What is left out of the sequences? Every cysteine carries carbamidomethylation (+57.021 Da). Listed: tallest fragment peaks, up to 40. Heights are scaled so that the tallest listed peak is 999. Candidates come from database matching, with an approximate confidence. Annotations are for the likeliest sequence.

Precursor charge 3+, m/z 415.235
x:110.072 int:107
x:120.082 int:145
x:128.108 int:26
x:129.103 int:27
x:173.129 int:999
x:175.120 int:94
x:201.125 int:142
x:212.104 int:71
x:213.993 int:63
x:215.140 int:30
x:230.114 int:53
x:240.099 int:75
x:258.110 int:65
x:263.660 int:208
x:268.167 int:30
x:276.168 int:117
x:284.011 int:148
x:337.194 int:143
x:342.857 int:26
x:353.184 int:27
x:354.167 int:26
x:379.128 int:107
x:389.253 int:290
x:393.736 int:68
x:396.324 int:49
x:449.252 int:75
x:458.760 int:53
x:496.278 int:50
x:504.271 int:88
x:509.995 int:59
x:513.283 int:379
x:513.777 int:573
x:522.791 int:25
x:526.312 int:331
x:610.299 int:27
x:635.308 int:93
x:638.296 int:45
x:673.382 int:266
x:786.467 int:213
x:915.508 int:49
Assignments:
| m/z | ion |
|---|---|
| 175.120 | y1 +R |
| 276.168 | y2 +T |
| 389.253 | y3 +L |
| 526.312 | y4 +H |
| 263.660 | y4++ |
| 673.382 | y5 +F |
| 337.194 | y5++ |
| 786.467 | y6 +L |
| 393.736 | y6++ |
| 915.508 | y7 +E |
| 201.125 | b2 +SL |
| 449.252 | y7-H2O++ |
| 513.283 | y8-H2O++ |
| 513.777 | y8-NH3++ |
| 173.129 | a2 |
| 215.140 | internal LT |
| 230.114 | internal QE-CO |
| 240.099 | internal QE-H2O |
| 258.110 | internal QE |
| 110.072 | H immonium |
| 120.082 | F immonium |
Peptide: SLQELFHLTR
Reliability: 0.99
Competing matches: none
Modified residues: none
Chemical formula: C56H90N16O16
Bond coverage: 8 of 9
Protein's organism: Homo sapiens
Residues whose order the peaks leave open: S1-L2

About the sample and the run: The sample originates from Homo sapiens. Acquired with HCD fragmentation.